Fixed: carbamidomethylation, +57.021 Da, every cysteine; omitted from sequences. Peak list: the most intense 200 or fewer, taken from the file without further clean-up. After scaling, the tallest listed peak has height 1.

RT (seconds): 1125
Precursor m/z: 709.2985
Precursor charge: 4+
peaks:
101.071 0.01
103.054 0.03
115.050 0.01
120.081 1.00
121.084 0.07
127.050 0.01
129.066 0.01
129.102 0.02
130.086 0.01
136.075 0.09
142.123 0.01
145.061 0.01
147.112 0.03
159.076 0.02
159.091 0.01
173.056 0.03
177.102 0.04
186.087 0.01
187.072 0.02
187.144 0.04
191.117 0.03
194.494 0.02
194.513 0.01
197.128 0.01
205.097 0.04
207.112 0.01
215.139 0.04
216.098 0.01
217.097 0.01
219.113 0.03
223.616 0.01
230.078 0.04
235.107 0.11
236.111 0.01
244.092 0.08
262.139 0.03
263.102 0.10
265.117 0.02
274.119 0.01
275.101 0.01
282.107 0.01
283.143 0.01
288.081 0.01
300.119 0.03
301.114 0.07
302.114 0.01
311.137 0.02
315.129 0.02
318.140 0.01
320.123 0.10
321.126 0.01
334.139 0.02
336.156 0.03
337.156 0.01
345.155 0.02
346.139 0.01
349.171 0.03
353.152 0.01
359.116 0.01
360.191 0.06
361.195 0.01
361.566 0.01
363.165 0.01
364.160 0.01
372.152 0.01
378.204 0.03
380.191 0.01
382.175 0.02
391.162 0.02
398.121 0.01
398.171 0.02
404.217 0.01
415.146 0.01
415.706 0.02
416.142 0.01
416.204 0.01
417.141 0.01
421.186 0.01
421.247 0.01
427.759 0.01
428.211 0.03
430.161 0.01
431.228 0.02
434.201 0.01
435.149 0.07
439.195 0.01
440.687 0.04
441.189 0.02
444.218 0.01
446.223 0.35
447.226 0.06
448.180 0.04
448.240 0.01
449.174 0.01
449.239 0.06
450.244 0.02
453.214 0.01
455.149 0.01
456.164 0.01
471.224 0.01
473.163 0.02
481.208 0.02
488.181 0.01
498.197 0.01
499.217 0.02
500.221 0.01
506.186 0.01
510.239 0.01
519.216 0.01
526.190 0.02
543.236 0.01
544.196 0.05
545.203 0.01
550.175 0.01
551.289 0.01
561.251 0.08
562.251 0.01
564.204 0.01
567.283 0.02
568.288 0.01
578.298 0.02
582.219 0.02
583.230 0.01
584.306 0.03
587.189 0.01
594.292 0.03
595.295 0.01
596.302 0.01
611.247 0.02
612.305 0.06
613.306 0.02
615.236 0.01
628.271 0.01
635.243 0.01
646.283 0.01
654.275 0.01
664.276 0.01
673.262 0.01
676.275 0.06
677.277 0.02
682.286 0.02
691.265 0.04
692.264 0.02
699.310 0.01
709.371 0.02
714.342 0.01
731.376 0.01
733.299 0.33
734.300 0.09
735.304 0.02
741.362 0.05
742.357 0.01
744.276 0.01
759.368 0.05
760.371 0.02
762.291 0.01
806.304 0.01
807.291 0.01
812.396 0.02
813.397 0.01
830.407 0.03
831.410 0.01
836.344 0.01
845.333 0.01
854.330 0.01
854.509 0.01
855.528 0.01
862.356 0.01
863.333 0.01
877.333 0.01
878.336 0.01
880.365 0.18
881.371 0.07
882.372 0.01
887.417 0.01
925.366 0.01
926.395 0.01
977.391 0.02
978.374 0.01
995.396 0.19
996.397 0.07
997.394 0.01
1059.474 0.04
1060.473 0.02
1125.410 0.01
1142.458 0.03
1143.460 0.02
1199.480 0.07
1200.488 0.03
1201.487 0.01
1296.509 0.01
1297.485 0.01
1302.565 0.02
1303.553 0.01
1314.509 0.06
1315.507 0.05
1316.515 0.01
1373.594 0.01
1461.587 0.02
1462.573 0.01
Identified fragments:
- int AG-CO, 101.071
- int GG, 115.050
- imm F, 120.081
- imm F M+1, 121.084
- int AG, 129.066
- y1-H2O, 129.102
- y1-NH3, 130.086
- imm Y, 136.075
- int GD-CO, 145.061
- y1, 147.112
- int DA-CO, 159.076
- int GD, 173.056
- int GF-CO, 177.102
- int AGG, 186.087
- int DA, 187.072
- a2, 187.144
- int FA-CO, 191.117
- b2-H2O, 197.128
- int GF, 205.097
- int YA-CO, 207.112
- b2, 215.139
- int FA, 219.113
- y4++, 223.616
- int GGD, 230.078
- int YA, 235.107
- int YA M+1, 236.111
- int GDA, 244.092
- y2, 262.139
- int FD, 263.102
- int TY, 265.117
- int DPS-H2O, 282.107
- int YF-CO, 283.143
- int GDD, 288.081
- int DPS, 300.119
- int AGGD, 301.114
- int AGGD M+1, 302.114
- int YF, 311.137
- int AGDA, 315.129
- int FDG, 320.123
- int FDG M+1, 321.126
- int DAF, 334.139
- int TYA, 336.156
- int TYA M+1, 337.156
- y3, 349.171
- int DAGD, 359.116
- b3-H2O, 360.191
- b3-H2O M+1, 361.195
- b3, 378.204
- int AYF, 382.175
- int GDAF, 391.162
- int YAY, 398.171
- int DDPS, 415.146
- a4, 421.247
- y4-H2O, 428.211
- b4-H2O, 431.228
- int DGFD, 435.149
- int YFAG, 439.195
- y8++, 440.687
- y8++ M+1, 441.189
- y4, 446.223
- y4 M+1, 447.226
- b4, 449.239
- b4 M+1, 450.244
- int AYFA, 453.214
- y9++, 498.197
- int TYAY, 499.217
- int TYAY M+1, 500.221
- y5-H2O, 543.236
- y5, 561.251
- y5 M+1, 562.251
- a5, 584.306
- b5-H2O, 594.292
- b5-H2O M+1, 595.295
- b5, 612.305
- b5 M+1, 613.306
- y6, 676.275
- y6 M+1, 677.277
- a6, 731.376
- y7, 733.299
- y7 M+1, 734.300
- y7 M+2, 735.304
- b6-H2O, 741.362
- b6, 759.368
- b6 M+1, 760.371
- b7-H2O, 812.396
- b7-H2O M+1, 813.397
- b7, 830.407
- b7 M+1, 831.410
- y8-H2O, 862.356
- y8-NH3, 863.333
- y8, 880.365
- y8 M+1, 881.371
- y8 M+2, 882.372
- b8, 887.417
- y9-H2O, 977.391
- y9-NH3, 978.374
- y9, 995.396
- y9 M+1, 996.397
- y9 M+2, 997.394
- b10, 1059.474
- b10 M+1, 1060.473
- y10, 1142.458
- y10 M+1, 1143.460
- y11, 1199.480
- y11 M+1, 1200.488
- y11 M+2, 1201.487
- y12-H2O, 1296.509
- y12-NH3, 1297.485
- b13, 1302.565
- y12, 1314.509
- y12 M+1, 1315.507
- y12 M+2, 1316.515
- b14, 1373.594
- y13, 1461.587
Match: LTYAYFAGGDAGDAFDGFDFGDDPSDK
Est. probability: 99%
Modified residues: none
Calculated mass: 2833.1668 Da
Precursor mass error: -0.7 ppm
Bonds covered: 22 of 26
Protein match: Fibrinogen gamma chain (FGG, P02679)
Residues: 302-328
Organism: Homo sapiens
Order not fixed by the main ion series: L1-T2, G9-D10, A11-D13

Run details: The analysed material came from Homo sapiens. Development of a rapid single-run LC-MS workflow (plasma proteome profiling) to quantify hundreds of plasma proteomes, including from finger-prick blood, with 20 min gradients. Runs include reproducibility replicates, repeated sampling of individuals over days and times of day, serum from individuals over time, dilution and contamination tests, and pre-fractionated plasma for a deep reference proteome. The digesting enzyme was trypsin. Fragmented by HCD.